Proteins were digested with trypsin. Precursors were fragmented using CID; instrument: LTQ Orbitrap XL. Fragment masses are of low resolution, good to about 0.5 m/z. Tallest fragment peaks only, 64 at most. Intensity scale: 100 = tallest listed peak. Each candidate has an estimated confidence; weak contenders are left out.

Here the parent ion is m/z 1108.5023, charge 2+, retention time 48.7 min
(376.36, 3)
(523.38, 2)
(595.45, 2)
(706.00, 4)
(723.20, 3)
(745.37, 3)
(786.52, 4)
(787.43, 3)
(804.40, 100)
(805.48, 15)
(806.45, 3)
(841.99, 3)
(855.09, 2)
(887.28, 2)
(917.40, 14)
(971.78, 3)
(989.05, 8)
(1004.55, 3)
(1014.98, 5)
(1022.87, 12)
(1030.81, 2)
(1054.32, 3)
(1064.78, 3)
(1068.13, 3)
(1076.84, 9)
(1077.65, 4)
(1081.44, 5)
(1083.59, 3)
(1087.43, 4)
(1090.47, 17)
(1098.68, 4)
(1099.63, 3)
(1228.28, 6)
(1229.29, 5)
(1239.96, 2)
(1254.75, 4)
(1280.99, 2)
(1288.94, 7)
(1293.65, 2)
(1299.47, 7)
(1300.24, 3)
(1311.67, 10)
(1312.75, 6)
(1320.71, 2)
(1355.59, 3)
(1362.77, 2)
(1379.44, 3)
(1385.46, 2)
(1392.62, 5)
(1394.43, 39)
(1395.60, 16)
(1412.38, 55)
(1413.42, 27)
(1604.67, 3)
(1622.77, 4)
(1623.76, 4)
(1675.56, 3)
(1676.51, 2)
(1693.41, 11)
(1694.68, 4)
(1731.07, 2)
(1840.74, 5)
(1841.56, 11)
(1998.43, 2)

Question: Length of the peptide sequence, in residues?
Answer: 20 residues.

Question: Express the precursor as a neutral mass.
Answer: Result 2214.990 Da; calc: (m/z − 1.00728) × 2.

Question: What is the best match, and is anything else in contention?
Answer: GDTFSC(triox)M(ox)VGHEALPLAFTQK - 0.90

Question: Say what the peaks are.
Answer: [(376.36, "y3"), (523.38, "y4"), (804.40, "y7"), (917.40, "y8"), (1254.75, "y11"), (1311.67, "y12"), (706.00, "y13++"), (855.09, "y15++"), (1022.87, "y18++"), (1228.28, "b11"), (1299.47, "b12"), (1412.38, "b13"), (1622.77, "b15"), (1693.41, "b16"), (1840.74, "b17"), (786.52, "y7-H2O"), (1293.65, "y12-H2O"), (1392.62, "y13-H2O"), (887.28, "b8-H2O"), (1081.44, "b10-H2O"), (1394.43, "b13-H2O"), (1604.67, "b15-H2O"), (1675.56, "b16-H2O"), (805.48, "y7 isotope"), (1229.29, "b11 isotope"), (1312.75, "y12 isotope"), (1395.60, "b13-H2O isotope"), (1413.42, "b13 isotope"), (1623.76, "b15 isotope"), (1676.51, "b16-H2O isotope")]

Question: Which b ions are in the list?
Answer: b11, b12, b13, b15, b16 and b17.